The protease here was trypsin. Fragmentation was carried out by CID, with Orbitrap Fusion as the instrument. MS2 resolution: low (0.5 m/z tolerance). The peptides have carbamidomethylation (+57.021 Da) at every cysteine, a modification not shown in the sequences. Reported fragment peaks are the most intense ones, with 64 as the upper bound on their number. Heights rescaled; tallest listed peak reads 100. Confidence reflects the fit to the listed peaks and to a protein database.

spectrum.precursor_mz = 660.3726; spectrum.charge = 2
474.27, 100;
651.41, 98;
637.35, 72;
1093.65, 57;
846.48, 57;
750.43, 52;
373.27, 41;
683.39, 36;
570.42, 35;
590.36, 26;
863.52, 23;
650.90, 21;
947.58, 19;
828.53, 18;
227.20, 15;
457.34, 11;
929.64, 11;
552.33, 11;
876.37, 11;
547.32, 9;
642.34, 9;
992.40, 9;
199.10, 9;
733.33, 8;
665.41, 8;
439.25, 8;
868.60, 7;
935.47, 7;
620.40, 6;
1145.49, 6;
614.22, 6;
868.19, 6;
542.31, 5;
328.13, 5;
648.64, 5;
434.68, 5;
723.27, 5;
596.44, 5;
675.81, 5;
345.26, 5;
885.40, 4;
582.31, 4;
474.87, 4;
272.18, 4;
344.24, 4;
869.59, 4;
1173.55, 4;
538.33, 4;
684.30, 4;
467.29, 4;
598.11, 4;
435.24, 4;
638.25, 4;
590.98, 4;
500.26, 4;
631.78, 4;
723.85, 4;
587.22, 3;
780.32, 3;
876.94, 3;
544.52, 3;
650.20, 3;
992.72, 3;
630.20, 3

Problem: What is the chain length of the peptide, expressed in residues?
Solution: Length: 11 residues.

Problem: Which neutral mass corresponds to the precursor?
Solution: 1318.731 Da, where the mass equals 2 times (m/z − 1.00728).

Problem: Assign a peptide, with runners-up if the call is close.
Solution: LLTELIYTPEK (99%)

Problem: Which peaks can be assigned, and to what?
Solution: 199.10 a(2), 227.20 b(2), 328.13 b(3), 373.27 y(3), 439.25 b(4)-H2O, 457.34 b(4), 474.27 y(4), 547.32 y(9)++, 552.33 b(5)-H2O, 570.42 b(5), 620.40 y(5)-NH3, 637.35 y(5), 638.25 y(5) M+1, 651.41 precursor-H2O++, 665.41 b(6)-H2O, 683.39 b(6), 684.30 b(6) M+1, 733.33 y(6)-NH3, 750.43 y(6), 828.53 b(7)-H2O, 846.48 b(7), 863.52 y(7), 929.64 b(8)-H2O, 947.58 b(8), 992.40 y(8), 1093.65 y(9), 1173.55 b(10)

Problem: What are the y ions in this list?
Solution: y3, y4, y5, y6, y7, y8 and y9.

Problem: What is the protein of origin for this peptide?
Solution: NADP-dependent oxidoreductase domain-containing protein (AB1Y20_005568, A0AB34J6F2), residues 378 to 388.